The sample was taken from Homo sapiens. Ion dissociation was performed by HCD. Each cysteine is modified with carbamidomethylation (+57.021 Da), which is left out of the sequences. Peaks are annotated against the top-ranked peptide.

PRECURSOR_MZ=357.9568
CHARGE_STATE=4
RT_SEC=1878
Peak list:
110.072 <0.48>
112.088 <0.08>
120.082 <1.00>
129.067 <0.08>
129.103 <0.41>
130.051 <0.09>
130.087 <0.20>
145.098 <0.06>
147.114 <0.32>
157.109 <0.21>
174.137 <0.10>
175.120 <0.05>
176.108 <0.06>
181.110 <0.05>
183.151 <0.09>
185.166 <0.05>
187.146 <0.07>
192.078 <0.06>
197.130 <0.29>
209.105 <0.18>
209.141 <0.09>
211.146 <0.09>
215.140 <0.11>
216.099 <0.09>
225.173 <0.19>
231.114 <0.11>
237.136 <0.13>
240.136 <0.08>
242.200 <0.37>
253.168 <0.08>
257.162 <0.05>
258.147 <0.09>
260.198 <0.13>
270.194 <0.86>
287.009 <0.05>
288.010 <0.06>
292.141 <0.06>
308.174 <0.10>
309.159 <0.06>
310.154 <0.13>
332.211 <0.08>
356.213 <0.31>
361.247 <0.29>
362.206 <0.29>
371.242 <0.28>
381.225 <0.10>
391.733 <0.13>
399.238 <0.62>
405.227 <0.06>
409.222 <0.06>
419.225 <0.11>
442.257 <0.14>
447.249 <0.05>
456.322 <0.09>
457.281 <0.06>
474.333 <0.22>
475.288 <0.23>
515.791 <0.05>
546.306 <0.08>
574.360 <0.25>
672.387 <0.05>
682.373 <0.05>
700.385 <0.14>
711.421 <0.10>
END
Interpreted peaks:
* 147.11 = y1 +K
* 362.21 = y3 +SQ
* 475.29 = y4 +L
* 574.36 = y5 +V
* 711.42 = y6 +H
* 356.21 = y6^2
* 391.73 = y7^2 +A
* 442.26 = y8^2 +T
* 515.79 = y9^2 +F
* 270.19 = b2 +RL
* 399.24 = b3 +E
* 546.31 = b4 +F
* 129.10 = y1-H2O
* 130.09 = y1-NH3
* 257.16 = y2-H2O
* 258.15 = y2-NH3
* 457.28 = y4-H2O
* 253.17 = b2-NH3
* 381.23 = b3-H2O
* 700.39 = b6-H2O
* 419.23 = b7-H2O^2
* 242.20 = a2
* 371.24 = a3
* 181.11 = internal AH-CO
* 209.11 = internal AH
* 209.14 = internal HV-CO
* 216.10 = internal SQ
* 237.14 = internal HV
* 292.14 = internal TAH-H2O
* 308.17 = internal AHV
* 310.15 = internal TAH
* 409.22 = internal TAHV
* 110.07 = imm. H
* 112.09 = imm. R-NH3
* 120.08 = imm. F
Top hit: RLEFTAHVLSQK
How sure: very strong, 99%
Modifications: none
Molecular formula: C64H105N19O18
Calculated mass: 1427.7885 Da
Matched intensity: 72%
Organism: Homo sapiens
Neutral mass: 1427.798 Da
Residues whose order the peaks leave open: R1-L2, S10-Q11